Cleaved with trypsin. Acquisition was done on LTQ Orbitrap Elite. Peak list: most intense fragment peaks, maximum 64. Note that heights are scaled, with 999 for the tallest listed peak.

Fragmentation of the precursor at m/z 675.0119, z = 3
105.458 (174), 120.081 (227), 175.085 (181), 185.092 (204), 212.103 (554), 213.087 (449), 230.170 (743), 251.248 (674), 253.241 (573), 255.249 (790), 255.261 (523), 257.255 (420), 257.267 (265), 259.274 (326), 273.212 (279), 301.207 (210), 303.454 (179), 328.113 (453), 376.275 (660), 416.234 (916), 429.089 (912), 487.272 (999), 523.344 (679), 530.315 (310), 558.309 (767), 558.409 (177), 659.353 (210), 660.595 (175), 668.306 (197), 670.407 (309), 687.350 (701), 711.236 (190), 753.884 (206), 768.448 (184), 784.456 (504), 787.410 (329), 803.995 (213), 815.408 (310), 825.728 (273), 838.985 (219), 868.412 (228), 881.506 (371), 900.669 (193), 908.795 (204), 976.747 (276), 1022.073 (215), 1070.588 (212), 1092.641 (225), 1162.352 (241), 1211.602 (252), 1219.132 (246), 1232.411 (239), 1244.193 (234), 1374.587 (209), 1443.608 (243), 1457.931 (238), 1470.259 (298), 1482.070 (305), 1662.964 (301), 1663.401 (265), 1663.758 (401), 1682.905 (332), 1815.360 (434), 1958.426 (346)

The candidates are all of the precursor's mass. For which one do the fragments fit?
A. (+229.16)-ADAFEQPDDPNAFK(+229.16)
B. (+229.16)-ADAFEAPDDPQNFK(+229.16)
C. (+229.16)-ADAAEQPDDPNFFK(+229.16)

Answer: C
b and y ions matched to peaks: 5 for A, 5 for B and 11 for C.

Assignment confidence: secure, 99%
Peak labels: 120.081 Imm-F, 230.170 tag ion, 273.212 a1, 301.207 b1, 328.113 internal PDD, 376.275 y1, 416.234 b2, 487.272 b3, 523.344 y2, 530.315 a4, 558.309 b4, 659.353 a5, 670.407 y3, 687.350 b5, 784.456 y4, 787.410 a6, 815.408 b6, 881.506 y5